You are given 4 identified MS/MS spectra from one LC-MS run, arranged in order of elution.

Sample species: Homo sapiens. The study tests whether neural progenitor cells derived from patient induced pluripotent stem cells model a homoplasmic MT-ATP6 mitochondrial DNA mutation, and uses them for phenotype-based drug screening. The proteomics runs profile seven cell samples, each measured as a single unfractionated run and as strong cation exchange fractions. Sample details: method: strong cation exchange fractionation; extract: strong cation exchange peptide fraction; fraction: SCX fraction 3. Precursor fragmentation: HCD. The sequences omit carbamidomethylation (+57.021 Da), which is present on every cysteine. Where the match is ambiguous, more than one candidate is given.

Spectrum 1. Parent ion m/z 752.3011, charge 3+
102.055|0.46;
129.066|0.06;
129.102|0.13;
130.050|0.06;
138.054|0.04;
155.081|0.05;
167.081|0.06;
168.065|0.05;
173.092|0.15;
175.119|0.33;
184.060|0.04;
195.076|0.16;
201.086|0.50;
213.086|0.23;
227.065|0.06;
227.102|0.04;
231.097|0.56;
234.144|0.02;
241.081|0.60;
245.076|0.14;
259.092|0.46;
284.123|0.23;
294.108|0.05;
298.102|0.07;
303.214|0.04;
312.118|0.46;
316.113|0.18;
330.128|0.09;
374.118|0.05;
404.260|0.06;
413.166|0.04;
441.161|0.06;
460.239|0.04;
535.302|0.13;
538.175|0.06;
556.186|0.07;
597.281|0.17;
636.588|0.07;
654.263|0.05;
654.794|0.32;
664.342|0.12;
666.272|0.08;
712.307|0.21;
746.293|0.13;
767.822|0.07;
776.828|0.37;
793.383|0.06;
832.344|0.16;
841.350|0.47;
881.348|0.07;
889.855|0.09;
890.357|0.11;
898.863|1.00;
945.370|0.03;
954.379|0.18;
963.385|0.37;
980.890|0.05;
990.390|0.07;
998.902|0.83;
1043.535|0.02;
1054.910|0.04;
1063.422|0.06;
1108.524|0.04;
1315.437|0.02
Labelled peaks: 102.055 -> a1, 173.092 -> internal EA-CO, 175.119 -> y1, 201.086 -> internal EA, 227.065 -> internal ED-H2O, 231.097 -> a2, 241.081 -> b2-H2O, 245.076 -> internal ED, 259.092 -> b2, 298.102 -> internal AED-H2O, 303.214 -> y2, 312.118 -> b3-H2O, 316.113 -> internal AED, 330.128 -> b3, 374.118 -> internal EDE, 404.260 -> y3, 441.161 -> b4-H2O, 535.302 -> y4, 556.186 -> b5-H2O, 597.281 -> y9++, 654.794 -> y10++, 664.342 -> y5, 666.272 -> y16+++, 712.307 -> y11++, 746.293 -> precursor-H2O+++, 767.822 -> y12-H2O++, 776.828 -> y12++, 793.383 -> y6, 832.344 -> y13-H2O++, 841.350 -> y13++, 889.855 -> y14-H2O++, 890.357 -> y14-NH3++, 898.863 -> y14++, 954.379 -> y15-H2O++, 963.385 -> y15++, 990.390 -> y16-NH3++, 998.902 -> y16++, 1054.910 -> y17-NH3++, 1063.422 -> y17++
Shortlist:
  EEAEDEEDDRDEEEMTKR (high)
Mods: none | Protein match: Cell division cycle and apoptosis regulator protein 1 (CCAR1, Q8IX12) | Neutral mass: 2253.881 Da

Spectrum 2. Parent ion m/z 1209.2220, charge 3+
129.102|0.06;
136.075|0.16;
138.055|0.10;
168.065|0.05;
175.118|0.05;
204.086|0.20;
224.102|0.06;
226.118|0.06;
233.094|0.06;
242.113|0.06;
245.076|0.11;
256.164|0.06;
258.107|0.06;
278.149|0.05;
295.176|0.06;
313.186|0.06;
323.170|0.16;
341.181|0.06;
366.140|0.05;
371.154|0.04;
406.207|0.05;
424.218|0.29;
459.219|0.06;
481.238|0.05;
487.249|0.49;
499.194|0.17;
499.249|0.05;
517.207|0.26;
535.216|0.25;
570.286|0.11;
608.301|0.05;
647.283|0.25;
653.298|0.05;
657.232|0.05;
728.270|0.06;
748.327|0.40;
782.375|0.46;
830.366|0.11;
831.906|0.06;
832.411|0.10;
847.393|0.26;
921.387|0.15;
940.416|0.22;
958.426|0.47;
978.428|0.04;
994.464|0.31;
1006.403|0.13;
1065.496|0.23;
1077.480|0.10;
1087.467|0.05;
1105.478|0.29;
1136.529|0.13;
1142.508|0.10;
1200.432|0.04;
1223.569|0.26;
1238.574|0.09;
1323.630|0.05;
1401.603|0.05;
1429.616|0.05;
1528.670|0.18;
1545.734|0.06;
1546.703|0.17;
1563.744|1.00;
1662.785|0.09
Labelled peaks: 129.102 -> y1-H2O, 136.075 -> imm Y, 224.102 -> internal GSP-H2O, 226.118 -> internal QP, 233.094 -> b2, 242.113 -> internal GSP, 341.181 -> internal VPGS, 371.154 -> internal PASD, 424.218 -> internal PPTQ, 487.249 -> y4, 499.249 -> internal PGSVSA, 517.207 -> b6-H2O, 535.216 -> b6, 608.301 -> internal PPTQPS, 647.283 -> y5, 748.327 -> y6, 782.375 -> y15++, 830.366 -> b9, 831.906 -> y16++, 832.411 -> y16++ iso1, 847.393 -> y7, 940.416 -> b10-H2O, 958.426 -> b10, 994.464 -> y8, 1065.496 -> y9, 1136.529 -> y10, 1142.508 -> b12, 1223.569 -> y11, 1545.734 -> y15-H2O, 1546.703 -> y15-NH3, 1563.744 -> y15
Shortlist:
  TMASGSPPTQPSPASDSGSGYVPGSVSAAFVTCPNEK (fairly high)
Mods: only the fixed ones | Protein match: Protein CutA (CUTA, O60888) | Neutral mass: 3624.644 Da

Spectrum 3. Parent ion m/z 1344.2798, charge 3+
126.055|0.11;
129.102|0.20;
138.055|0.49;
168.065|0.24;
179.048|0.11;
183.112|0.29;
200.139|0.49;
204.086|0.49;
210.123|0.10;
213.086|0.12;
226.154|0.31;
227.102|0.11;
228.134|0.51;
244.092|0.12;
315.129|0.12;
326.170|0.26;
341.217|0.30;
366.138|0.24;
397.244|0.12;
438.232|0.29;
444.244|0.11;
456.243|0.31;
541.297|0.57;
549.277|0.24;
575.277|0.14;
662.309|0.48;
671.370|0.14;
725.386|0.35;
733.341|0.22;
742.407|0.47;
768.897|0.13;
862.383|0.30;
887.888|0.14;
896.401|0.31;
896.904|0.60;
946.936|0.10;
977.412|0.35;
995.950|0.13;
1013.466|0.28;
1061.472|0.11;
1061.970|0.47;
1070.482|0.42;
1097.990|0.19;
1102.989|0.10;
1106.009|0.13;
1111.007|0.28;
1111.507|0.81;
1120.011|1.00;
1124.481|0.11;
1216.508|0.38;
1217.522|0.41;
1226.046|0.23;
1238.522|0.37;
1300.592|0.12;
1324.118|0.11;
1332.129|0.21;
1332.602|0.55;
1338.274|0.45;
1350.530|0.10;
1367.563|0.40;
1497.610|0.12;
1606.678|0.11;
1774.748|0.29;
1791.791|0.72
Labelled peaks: 200.139 -> a2, 210.123 -> b2-H2O, 213.086 -> internal PD, 226.154 -> internal PK, 227.102 -> internal PE, 228.134 -> b2, 244.092 -> internal EN, 315.129 -> y3-H2O, 326.170 -> internal PDL, 341.217 -> b3, 438.232 -> b4-H2O, 444.244 -> internal LDSK, 456.243 -> b4, 575.277 -> y5, 662.309 -> y6, 671.370 -> b6, 725.386 -> b7-NH3, 733.341 -> y7, 742.407 -> b7, 768.897 -> b14++, 862.383 -> y8, 887.888 -> y16-NH3++, 896.401 -> y16++, 896.904 -> y16++ iso1, 946.936 -> b17-NH3++, 977.412 -> y9, 1061.472 -> b19-H2O++, 1061.970 -> b19-NH3++, 1070.482 -> b19++, 1111.007 -> b20-H2O++, 1111.507 -> b20-NH3++, 1120.011 -> b20++, 1124.481 -> y10, 1226.046 -> b22++, 1238.522 -> y11, 1332.129 -> b24++, 1338.274 -> precursor-NH3+++, 1350.530 -> y12-NH3, 1367.563 -> y12, 1791.791 -> y16
Shortlist:
  QVLDSKAPKPEDIDEEDDDVPDLVENFDEASKNEAN via the M+1 peak (fairly high)
Mods: none | Protein match: Transcription factor BTF3 homolog 4 (BTF3L4, Q96K17) | Neutral mass: 4029.818 Da (M+1 peak)

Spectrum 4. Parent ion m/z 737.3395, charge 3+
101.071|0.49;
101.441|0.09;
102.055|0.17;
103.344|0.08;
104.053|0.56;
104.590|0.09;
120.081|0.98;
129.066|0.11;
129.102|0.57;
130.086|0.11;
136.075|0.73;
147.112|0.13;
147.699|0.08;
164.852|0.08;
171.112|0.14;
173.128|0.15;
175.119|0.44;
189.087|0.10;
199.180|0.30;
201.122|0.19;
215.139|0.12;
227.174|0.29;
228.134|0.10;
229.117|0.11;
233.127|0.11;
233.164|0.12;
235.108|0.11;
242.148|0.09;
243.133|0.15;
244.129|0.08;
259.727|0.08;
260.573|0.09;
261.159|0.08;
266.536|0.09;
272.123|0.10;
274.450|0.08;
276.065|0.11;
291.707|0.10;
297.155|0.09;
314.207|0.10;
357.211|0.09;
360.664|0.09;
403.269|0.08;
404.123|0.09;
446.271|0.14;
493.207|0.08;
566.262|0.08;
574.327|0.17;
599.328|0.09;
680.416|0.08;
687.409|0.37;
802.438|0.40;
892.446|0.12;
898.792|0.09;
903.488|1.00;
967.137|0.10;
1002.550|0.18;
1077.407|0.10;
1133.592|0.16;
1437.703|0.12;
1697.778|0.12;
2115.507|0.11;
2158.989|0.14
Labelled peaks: 101.071 -> imm Q, 104.053 -> imm M, 175.119 -> y1, 244.129 -> a3, 272.123 -> b3, 404.123 -> internal CQD, 446.271 -> y4, 574.327 -> y5, 687.409 -> y6, 802.438 -> y7, 903.488 -> y8, 1002.550 -> y9, 1133.592 -> y10
Shortlist:
  GDVCQDCIQMVTDIQTAVR via the M+1 peak (fairly high)
Mods: only the fixed ones | Protein match: Prosaposin (PSAP, P07602) | Neutral mass: 2208.997 Da (M+1 peak)